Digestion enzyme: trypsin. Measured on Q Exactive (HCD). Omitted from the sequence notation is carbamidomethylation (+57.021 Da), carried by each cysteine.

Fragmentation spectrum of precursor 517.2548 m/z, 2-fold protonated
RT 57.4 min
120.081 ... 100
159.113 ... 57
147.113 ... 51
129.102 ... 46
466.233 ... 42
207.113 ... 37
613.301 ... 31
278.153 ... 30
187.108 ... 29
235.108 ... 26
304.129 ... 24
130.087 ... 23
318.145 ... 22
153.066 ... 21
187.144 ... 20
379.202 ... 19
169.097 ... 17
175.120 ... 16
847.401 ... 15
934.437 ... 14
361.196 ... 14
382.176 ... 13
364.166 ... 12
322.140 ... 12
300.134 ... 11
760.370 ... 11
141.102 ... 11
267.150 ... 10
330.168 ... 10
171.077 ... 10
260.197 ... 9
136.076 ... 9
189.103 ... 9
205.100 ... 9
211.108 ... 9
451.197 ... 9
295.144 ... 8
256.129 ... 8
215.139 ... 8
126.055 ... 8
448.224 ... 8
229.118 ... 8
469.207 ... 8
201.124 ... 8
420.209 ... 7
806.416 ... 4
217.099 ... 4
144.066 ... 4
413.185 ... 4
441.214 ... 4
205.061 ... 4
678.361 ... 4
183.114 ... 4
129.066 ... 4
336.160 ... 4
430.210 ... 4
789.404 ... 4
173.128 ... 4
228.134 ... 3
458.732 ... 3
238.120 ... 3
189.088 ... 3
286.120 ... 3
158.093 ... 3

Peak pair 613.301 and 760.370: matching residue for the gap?
Gap 147.069: phenylalanine (F), residue mass 147.068.

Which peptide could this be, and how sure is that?
VSSFFSTMK, probability 0.99

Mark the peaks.
120.081 = imm. F | 159.113 = a(2) | 147.113 = y(1) | 129.102 = y(1)-H2O | 466.233 = y(4) | 207.113 = int(SF-CO) | 613.301 = y(5) | 278.153 = y(2) | 187.108 = b(2) | 235.108 = int(SF) | 304.129 = int(SSF-H2O) | 130.087 = y(1)-NH3 | 379.202 = y(3) | 169.097 = b(2)-H2O | 847.401 = y(7) | 934.437 = y(8) | 382.176 = int(SFF) | 364.166 = int(SFF-H2O) | 322.140 = int(SSF) | 760.370 = y(6) | 267.150 = int(FF-CO) | 171.077 = int(ST-H2O) | 295.144 = int(FF) | 256.129 = b(3)-H2O | 448.224 = y(4)-H2O | 469.207 = int(SSFF) | 217.099 = int(SF-H2O) | 189.088 = int(ST)

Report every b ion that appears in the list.
b2.